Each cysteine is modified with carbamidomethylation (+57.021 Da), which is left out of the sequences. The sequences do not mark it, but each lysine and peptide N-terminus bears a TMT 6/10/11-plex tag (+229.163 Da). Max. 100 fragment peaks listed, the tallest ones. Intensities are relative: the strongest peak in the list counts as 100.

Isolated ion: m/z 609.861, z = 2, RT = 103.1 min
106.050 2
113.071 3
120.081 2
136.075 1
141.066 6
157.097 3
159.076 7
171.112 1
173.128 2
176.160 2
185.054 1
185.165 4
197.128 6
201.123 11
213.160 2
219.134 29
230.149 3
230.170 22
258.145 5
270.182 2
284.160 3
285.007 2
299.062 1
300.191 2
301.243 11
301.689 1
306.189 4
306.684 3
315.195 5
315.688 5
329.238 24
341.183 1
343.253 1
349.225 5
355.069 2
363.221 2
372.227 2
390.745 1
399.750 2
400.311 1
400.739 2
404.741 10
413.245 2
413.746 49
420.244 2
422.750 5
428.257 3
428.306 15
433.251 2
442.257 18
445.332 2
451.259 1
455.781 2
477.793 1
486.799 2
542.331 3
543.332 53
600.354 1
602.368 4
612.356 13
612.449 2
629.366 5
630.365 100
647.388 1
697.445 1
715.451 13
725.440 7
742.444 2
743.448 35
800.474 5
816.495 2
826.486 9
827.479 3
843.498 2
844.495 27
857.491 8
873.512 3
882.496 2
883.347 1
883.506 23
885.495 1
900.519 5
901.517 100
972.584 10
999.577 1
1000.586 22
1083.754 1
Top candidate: VVDSLTGVLS (very high)
Mods: only the fixed ones
Theoretical neutral mass: 1217.7070 Da
Cleavages seen: 9 of 9
Peptide ends: one end was not made by the enzyme
Residues whose order the peaks leave open: none
Marked peaks: 106.050 is y1; 141.066 is int(TG-18); 157.097 is int(GV); 159.076 is int(TG); 185.165 is int(VL-28); 201.123 is y2-18; 213.160 is int(VL); 219.134 is y2; 230.170 is tag ion; 258.145 is int(TGV); 270.182 is int(GVL); 300.191 is y3-18; 301.243 is a1; 329.238 is b1; 400.311 is a2; 428.306 is b2; 543.332 is b3; 602.368 is a4; 612.356 is b4-18; 630.365 is b4; 715.451 is a5; 725.440 is b5-18; 743.448 is b5; 816.495 is a6; 826.486 is b6-18; 844.495 is b6; 883.506 is b7-18; 901.517 is b7; 972.584 is a8; 1000.586 is b8

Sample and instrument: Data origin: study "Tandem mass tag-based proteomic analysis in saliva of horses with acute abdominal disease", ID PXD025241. The sample was obtained from Equus caballus. Saliva collected by Salivette; acetone precipitation, DTT reduction, iodoacetamide alkylation, trypsin digestion, TMT 6-plex labelling with pooled internal standard; nano-LC (UltiMate 3000 RSLCnano) with Q Exactive Plus MS/MS. Sample conditions: material: saliva; mixed conditions: acute abdominal disease and healthy horses with pooled internal standard. The proteins were cleaved with trypsin. Instrument | Q Exactive Plus.